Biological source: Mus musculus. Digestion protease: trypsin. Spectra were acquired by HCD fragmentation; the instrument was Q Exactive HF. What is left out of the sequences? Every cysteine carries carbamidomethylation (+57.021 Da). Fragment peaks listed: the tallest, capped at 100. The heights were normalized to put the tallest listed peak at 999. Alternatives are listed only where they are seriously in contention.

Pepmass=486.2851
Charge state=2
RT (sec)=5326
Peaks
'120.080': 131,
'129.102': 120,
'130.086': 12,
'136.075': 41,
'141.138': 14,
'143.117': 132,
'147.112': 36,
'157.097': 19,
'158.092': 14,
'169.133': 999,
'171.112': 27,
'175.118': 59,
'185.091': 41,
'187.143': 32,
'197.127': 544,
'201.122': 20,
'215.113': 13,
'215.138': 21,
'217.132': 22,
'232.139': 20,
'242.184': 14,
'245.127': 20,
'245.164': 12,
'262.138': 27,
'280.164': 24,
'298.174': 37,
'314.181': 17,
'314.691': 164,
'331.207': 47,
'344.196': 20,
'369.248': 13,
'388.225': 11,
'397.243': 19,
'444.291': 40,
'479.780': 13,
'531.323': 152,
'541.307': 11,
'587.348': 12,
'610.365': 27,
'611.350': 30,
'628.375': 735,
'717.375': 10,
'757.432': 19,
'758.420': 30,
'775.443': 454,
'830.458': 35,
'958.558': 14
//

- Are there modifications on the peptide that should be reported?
  Modifications to report: none.

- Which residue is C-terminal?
  Arginine, written R.

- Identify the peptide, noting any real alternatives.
  VPTVTWLR
Certainty: 85%

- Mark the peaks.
  y1-NH3 = 158.092 | a2 = 169.133 | y1 = 175.118 | b2 = 197.127 | internal-TV = 201.122 | b3-H2O = 280.164 | b3 = 298.174 | a4 = 369.248 | y6^2+ = 388.225 | b4 = 397.243 | y6-H2O = 757.432 | y6-NH3 = 758.420 | y6 = 775.443

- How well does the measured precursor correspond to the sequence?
  The calculated value is m/z 486.2873, and the resulting error is -4.5 ppm.

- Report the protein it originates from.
  Titin (Ttn, A2ASS6), residues 34378 to 34385.

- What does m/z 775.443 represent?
  mz=775.443; ion=y6; description=the last 6 residues (TVTWLR), charge 1+